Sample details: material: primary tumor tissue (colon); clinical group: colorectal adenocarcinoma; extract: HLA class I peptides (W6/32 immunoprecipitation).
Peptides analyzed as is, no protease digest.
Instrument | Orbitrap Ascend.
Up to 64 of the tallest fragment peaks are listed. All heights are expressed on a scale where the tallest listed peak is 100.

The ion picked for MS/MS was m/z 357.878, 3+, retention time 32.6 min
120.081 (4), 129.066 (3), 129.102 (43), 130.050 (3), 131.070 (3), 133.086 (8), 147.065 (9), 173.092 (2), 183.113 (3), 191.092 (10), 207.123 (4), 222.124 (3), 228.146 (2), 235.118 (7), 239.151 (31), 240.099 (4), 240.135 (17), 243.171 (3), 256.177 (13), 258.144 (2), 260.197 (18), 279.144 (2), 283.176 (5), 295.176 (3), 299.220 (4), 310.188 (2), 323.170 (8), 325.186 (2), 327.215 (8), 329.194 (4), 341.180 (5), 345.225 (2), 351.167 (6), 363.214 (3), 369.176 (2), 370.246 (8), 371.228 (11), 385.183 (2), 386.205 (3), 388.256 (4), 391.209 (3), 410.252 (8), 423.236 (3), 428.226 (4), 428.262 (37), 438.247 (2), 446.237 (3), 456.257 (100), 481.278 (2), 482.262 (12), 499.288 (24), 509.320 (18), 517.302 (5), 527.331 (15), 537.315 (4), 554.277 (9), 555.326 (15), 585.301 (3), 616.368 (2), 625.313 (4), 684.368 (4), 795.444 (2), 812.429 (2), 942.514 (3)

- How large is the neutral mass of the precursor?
  Evaluating 3 × (m/z − 1.00728) gives 1070.612 Da.

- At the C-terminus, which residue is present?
  That is leucine or isoleucine (L/I).

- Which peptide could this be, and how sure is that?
  - VRAEVEQKL: 99%

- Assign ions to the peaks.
  b4+ at 456.257; a4+ at 428.262; b2-NH3+ at 239.151; y4-H2O+ at 499.288; y2+ at 260.197; b5+ at 555.326; a5+ at 527.331; b2+ at 256.177; y3-NH3+ at 371.228; b3+ at 327.215; y3-H2O+ at 370.246; y4+ at 517.302; b5-H2O+ at 537.315; a3+ at 299.220; b2-NH3++ at 120.081; b6+ at 684.368; y3+ at 388.256; y2-NH3+ at 243.171; internal EQK at 386.205; y5+ at 616.368; b4-H2O+ at 438.247; b3-NH3+ at 310.188; b7+ at 812.429; internal RA at 228.146

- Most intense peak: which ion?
  The identity of the m/z 456.257 peak is b4+: the first 4 residues (VRAE), charge 1+.